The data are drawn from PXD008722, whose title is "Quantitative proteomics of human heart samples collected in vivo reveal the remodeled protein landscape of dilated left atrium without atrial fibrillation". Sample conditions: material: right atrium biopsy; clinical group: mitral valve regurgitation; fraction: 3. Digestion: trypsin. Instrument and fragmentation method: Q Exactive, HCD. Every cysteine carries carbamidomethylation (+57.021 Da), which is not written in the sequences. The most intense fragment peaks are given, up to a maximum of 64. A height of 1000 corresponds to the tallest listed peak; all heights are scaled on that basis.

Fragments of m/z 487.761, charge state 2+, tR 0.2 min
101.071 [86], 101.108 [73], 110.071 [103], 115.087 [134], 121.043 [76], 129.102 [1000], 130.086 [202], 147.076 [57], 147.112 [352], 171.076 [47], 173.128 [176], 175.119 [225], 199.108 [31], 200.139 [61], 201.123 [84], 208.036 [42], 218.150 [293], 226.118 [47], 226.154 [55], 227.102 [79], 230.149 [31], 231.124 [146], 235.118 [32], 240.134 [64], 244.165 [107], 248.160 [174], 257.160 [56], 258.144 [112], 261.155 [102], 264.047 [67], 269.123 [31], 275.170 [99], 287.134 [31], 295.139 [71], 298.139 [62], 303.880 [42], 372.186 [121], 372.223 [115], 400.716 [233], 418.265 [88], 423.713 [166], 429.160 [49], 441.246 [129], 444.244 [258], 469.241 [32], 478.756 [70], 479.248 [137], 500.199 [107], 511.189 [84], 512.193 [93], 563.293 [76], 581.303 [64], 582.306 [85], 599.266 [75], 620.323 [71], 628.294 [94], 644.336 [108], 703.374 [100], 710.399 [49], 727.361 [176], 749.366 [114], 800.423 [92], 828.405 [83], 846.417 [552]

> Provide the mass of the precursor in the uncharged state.
Result 973.507 Da; calc: (m/z − 1.00728) × 2.

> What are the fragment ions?
ion	m/z
a1+	101.108
y1-H2O+	129.102
y1-NH3+	130.086
y1+	147.112
y4-NH3++	201.123
b2+	226.154
y2-H2O+	230.149
y2+	248.160
y5-H2O++	258.144
y4+	418.265
y8++	423.713
int PESN(+0.98)	429.160
parent-H2O++	478.756
parent-NH3++	479.248
int PESN(+0.98)A	500.199
int PESN(+0.98)AV	599.266
y6+	620.323
b6+	628.294
b7+	727.361
y7+	749.366
b8+	828.405
y8+	846.417

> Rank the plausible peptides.
KPESN(+0.98)AVTK (confidence 98%)

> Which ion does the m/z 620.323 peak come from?
m/z 620.323 = y6+; the last 6 residues (SNAVTK), charge 1+.